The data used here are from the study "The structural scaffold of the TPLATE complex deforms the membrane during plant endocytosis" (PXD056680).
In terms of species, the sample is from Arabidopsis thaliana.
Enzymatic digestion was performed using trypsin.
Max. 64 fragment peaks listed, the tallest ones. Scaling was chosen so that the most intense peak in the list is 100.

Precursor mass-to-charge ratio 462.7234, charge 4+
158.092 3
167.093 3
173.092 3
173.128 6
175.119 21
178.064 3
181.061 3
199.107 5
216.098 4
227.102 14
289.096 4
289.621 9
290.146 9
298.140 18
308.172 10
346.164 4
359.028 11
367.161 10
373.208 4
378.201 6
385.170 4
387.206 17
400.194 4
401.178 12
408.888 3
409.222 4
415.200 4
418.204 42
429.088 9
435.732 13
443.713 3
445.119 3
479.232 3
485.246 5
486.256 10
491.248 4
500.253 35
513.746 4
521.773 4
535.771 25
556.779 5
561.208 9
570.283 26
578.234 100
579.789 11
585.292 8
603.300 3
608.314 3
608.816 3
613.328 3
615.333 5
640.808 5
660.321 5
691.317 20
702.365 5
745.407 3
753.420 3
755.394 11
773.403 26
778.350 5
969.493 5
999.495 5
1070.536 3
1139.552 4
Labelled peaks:
- 175.119: y1 +R
- 290.146: y2 +D
- 418.204: y3 +Q
- 578.234: y4 +C[Carbamidomethyl]
- 289.621: y4++
- 691.317: y5 +L
- 346.164: y5++
- 778.350: y6 +S
- 308.172: b3 +LGH
- 615.333: b5 +IH[Carbamidomethyl]
- 702.365: b6 +S
- 773.403: b7 +A
- 387.206: b7++
- 435.732: b8++ +P
- 999.495: b9 +E
- 500.253: b9++
- 1070.536: b10 +A
- 535.771: b10++
- 158.092: y1-NH3
- 400.194: y3-H2O
- 401.178: y3-NH3
- 561.208: y4-NH3
- 755.394: b7-H2O
- 378.201: b7-H2O++
- 491.248: b9-H2O++
- 1139.552: b11-H2O
- 570.283: b11-H2O++
- 745.407: a7
- 199.107: internal PE-CO
- 227.102: internal PE
- 289.096: internal C[Carbamidomethyl]Q
- 298.140: internal APE
- 385.170: internal SAPE
ID: LGHIH[Carbamidomethyl]SAPEASLC[Carbamidomethyl]QDR
Conf.: very low, 15%
Other candidates: LGH[Carbamidomethyl]IHSAPEASLC[Carbamidomethyl]QDR (very low, 10%); [Carbamidomethyl]-LGHIHSAPEASLC[Carbamidomethyl]QDR (very low, 10%); anything else (moderate, 65%)
Too few site-determining ions to place the modification firmly.